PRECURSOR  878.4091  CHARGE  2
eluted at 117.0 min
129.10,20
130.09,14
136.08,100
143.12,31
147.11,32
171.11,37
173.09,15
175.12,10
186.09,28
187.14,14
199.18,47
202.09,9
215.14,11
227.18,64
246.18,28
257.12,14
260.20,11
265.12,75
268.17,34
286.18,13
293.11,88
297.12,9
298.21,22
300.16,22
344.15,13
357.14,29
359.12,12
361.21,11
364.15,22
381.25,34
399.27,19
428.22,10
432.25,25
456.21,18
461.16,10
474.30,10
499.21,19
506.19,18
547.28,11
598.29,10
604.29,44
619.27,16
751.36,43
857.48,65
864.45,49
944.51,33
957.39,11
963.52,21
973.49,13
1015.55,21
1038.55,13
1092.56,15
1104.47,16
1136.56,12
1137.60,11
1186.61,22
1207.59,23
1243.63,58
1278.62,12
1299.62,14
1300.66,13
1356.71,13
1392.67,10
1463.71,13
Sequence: YEANADEVLFGDADVK
Reliability: 99%
Modified residues: none
Formula: C77H114N18O29
Calculated monoisotopic mass: 1754.7999 Da
Mass error: +2.1 ppm
Matched intensity: 46%
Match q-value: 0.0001
Observed mass: 1754.804 Da
Order taken from the database: Y1-E2, G11-D12
Identified fragments:
y1: 147.11
y2: 246.18
y3: 361.21
y4: 432.25
y6: 604.29
y7: 751.36
y8: 864.45
y9: 963.52
y10: 1092.56
y11: 1207.59
y12: 1278.62
y13: 1392.67
y14: 1463.71
b2: 293.11
b3: 364.15
y1-H2O: 129.10
y1-NH3: 130.09
b4-NH3: 461.16
a2: 265.12
AN internal: 186.09
ANA internal: 257.12
DEV internal: 344.15
GDAD internal: 359.12
imm. Y: 136.08

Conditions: The study covers Caenorhabditis elegans and Homo sapiens. Enzyme: trypsin. Mass spectrometer Q Exactive HF, fragmentation HCD.